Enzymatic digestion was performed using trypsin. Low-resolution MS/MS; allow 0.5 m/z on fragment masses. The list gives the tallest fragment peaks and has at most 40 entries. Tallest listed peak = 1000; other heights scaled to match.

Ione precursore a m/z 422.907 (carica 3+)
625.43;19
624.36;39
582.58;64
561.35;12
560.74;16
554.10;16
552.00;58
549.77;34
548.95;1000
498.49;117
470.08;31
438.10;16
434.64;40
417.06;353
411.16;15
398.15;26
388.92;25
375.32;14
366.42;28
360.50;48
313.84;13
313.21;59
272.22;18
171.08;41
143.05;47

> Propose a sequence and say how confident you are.
GITGALELHLDK
Probability correct: 99%
Competing matches: none found

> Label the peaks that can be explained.
434.64 is y7++; 470.08 is y8++; 498.49 is y9++; 548.95 is y10++; 366.42 is y10+++; 171.08 is b2; 624.36 is b7-H2O; 552.00 is b11-H2O++; 143.05 is a2; 417.06 is p-H2O+++

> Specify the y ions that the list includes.
y7, y8, y9 and y10.

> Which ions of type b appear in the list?
b2.